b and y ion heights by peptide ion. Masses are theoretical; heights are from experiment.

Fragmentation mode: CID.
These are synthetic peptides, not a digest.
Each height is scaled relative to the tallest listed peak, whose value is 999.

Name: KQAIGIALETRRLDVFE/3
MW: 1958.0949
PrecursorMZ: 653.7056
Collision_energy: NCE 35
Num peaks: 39
221.145 1 b(4)^2
257.161 5 b(2)
295.129 12 y(2)
328.198 4 b(3)
341.716 1 b(7)^2
394.197 5 y(3)
398.258 1 b(8)^2
441.282 8 b(4)
462.779 1 b(9)^2
467.759 3 y(7)^2
498.303 2 b(5)
509.224 3 y(4)
513.303 1 b(10)^2
518.283 70 y(8)^2
582.804 4 y(9)^2
591.354 3 b(11)^2
622.308 6 y(5)
639.346 13 y(10)^2
669.404 5 b(12)^2
674.865 20 y(11)^2
682.425 2 b(7)
725.946 4 b(13)^2
731.407 12 y(12)^2
759.917 151 y(13)^2
778.409 13 y(6)
783.460 74 b(14)^2
795.509 2 b(8)
816.459 150 y(14)^2
832.994 9 b(15)^2
851.978 662 y(15)^2
906.528 20 b(16)^2
916.007 999 y(16)^2
924.551 19 b(9)
934.510 1 y(7)
1025.599 1 b(10)
1035.558 3 y(8)
1164.601 1 y(9)
1181.700 1 b(11)
1277.685 1 y(10)

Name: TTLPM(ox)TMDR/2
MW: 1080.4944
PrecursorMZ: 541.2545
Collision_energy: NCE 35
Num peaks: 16
175.119 42 y(1)
203.103 52 b(2)
290.146 22 y(2)
316.187 51 b(3)
335.138 6 y(5)^2
383.665 321 y(6)^2
413.239 27 b(4)
440.207 543 y(7)^2
560.275 15 b(5)
661.323 8 b(6)
669.269 33 y(5)
766.322 999 y(6)
792.363 10 b(7)
879.406 140 y(7)
907.390 24 b(8)
980.454 2 y(8)

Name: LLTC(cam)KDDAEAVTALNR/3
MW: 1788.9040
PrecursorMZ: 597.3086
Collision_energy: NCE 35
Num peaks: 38
175.119 7 y(1)
227.175 52 b(2)
237.145 2 y(4)^2
287.669 23 y(5)^2
289.162 133 y(2)
328.223 33 b(3)
337.203 67 y(6)^2
366.191 16 b(6)^2
372.722 42 y(7)^2
402.246 494 y(3)
423.705 40 b(7)^2
437.243 15 y(8)^2
459.223 35 b(8)^2
472.762 32 y(9)^2
473.283 409 y(4)
488.254 39 b(4)
523.745 242 b(9)^2
530.275 60 y(10)^2
559.263 615 b(10)^2
574.331 999 y(5)
587.789 667 y(11)^2
608.798 472 b(11)^2
616.349 62 b(5)
651.836 51 y(12)^2
659.321 480 b(12)^2
673.399 288 y(6)
694.840 259 b(13)^2
731.376 51 b(6)
744.436 111 y(7)
751.382 228 b(14)^2
782.375 311 y(14)^2
846.403 28 b(7)
873.479 22 y(8)
917.440 58 b(8)
944.516 11 y(9)
1046.482 88 b(9)
1117.519 111 b(10)
1216.588 14 b(11)

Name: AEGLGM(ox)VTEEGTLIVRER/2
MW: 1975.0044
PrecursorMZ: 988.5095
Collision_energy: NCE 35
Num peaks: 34
304.162 26 y(2)
371.193 11 b(4)
428.214 14 b(5)
460.263 16 y(3)
559.331 47 y(4)
575.249 52 b(6)
601.330 5 y(10)^2
651.854 22 y(11)^2
672.415 81 y(5)
674.318 28 b(7)
701.388 96 y(12)^2
775.365 54 b(8)
785.499 47 y(6)
803.417 98 y(14)^2
836.932 4 b(16)^2
859.959 22 y(15)^2
886.547 68 y(7)
888.470 999 y(16)^2
901.454 32 b(17)^2
904.408 48 b(9)
943.568 534 y(8)
952.991 38 y(17)^2
1033.451 79 b(10)
1072.611 267 y(9)
1090.472 15 b(11)
1191.520 26 b(12)
1201.654 44 y(10)
1302.701 39 y(11)
1401.770 42 y(12)
1417.688 21 b(14)
1516.756 5 b(15)
1605.827 12 y(14)
1672.857 6 b(16)
1801.900 100 b(17)

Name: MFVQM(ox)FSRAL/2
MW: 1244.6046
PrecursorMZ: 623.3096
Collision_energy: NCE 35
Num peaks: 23
203.139 29 y(2)
279.116 199 b(2)
297.174 5 y(5)^2
359.240 138 y(3)
370.692 2 y(6)^2
378.185 110 b(3)
434.721 65 y(7)^2
446.272 177 y(4)
484.255 191 y(8)^2
506.243 74 b(4)
522.244 982 b(8)^2
557.762 999 b(9)^2
557.789 999 y(9)^2
593.341 229 y(5)
653.279 68 b(5)
740.376 239 y(6)
800.347 88 b(6)
868.435 363 y(7)
887.379 87 b(7)
967.503 262 y(8)
1043.480 134 b(8)
1114.517 90 b(9)
1114.571 90 y(9)

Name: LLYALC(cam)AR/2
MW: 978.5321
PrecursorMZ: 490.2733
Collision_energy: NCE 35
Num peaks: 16
175.119 12 y(1)
227.175 289 b(2)
246.156 23 y(2)
260.139 4 y(4)^2
377.189 217 y(6)^2
390.239 120 b(3)
406.187 190 y(3)
433.731 46 y(7)^2
461.276 204 b(4)
519.271 218 y(4)
574.360 123 b(5)
590.308 230 y(5)
734.391 21 b(6)
753.371 999 y(6)
805.428 21 b(7)
866.455 18 y(7)

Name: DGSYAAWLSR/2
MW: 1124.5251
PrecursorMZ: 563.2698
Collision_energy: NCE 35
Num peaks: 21
173.056 12 b(2)
175.119 91 y(1)
260.088 63 b(3)
262.151 367 y(2)
352.198 4 y(6)^2
375.235 563 y(3)
423.151 110 b(4)
433.730 26 y(7)^2
477.246 125 y(8)^2
494.188 291 b(5)
505.756 273 y(9)^2
561.314 1 y(4)
565.225 2 b(6)
632.352 999 y(5)
703.389 872 y(6)
751.305 230 b(7)
864.389 249 b(8)
866.452 230 y(7)
951.421 75 b(9)
953.484 42 y(8)
1010.505 11 y(9)

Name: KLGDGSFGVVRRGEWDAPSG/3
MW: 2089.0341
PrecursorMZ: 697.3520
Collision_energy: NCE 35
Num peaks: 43
236.132 1 b(5)^2
242.186 12 b(2)
260.124 31 y(3)
299.208 4 b(3)
331.161 59 y(4)
353.182 3 b(7)^2
414.235 33 b(4)
431.227 1 b(9)^2
446.188 2 y(5)
471.256 3 b(5)
487.720 1 y(9)^2
558.288 3 b(6)
615.305 10 y(11)^2
632.267 14 y(6)
636.862 14 b(12)^2
664.839 9 y(12)^2
705.357 2 b(7)
729.894 17 b(14)^2
761.310 36 y(7)
762.378 3 b(8)
766.884 8 y(14)^2
810.400 8 y(15)^2
818.332 8 y(8)
822.934 10 b(15)^2
838.911 435 y(16)^2
861.446 5 b(9)
880.447 519 b(16)^2
896.424 66 y(17)^2
915.966 100 b(17)^2
924.935 959 y(18)^2
960.515 4 b(10)
964.492 7 b(18)^2
974.433 5 y(9)
981.477 999 y(19)^2
1008.008 2 b(19)^2
1116.616 1 b(11)
1130.534 1 y(10)
1229.602 1 y(11)
1328.671 1 y(12)
1329.739 1 b(13)
1385.692 1 y(13)
1532.760 1 y(14)
1791.841 1 y(17)

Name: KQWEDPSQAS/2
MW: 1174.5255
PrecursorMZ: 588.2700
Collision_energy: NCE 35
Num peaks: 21
177.087 25 y(2)
257.161 13 b(2)
305.146 13 y(3)
344.158 1 b(5)^2
392.178 12 y(4)
392.685 12 b(6)^2
436.201 14 b(7)^2
443.240 41 b(3)
489.230 214 y(5)
500.230 94 b(8)^2
535.749 999 b(9)^2
572.283 167 b(4)
604.257 98 y(6)
687.310 295 b(5)
733.300 27 y(7)
784.362 12 b(6)
871.394 70 b(7)
919.379 59 y(8)
999.453 234 b(8)
1047.438 1 y(9)
1070.490 12 b(9)

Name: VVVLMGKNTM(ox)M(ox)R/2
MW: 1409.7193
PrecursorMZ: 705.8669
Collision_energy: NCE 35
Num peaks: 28
199.144 10 b(2)
298.213 390 b(3)
322.154 27 y(2)
364.230 26 b(7)^2
406.691 70 y(6)^2
411.297 285 b(4)
421.252 50 b(8)^2
435.202 165 y(7)^2
469.190 132 y(3)
500.722 145 y(8)^2
542.337 496 b(5)
545.293 48 b(10)^2
557.264 569 y(9)^2
570.237 173 y(4)
599.359 228 b(6)
606.799 765 y(10)^2
656.333 296 y(11)^2
684.280 999 y(5)
727.453 123 b(7)
812.375 177 y(6)
841.496 112 b(8)
869.397 883 y(7)
942.544 90 b(9)
1000.437 540 y(8)
1089.579 75 b(10)
1113.521 222 y(9)
1212.590 140 y(10)
1236.615 86 b(11)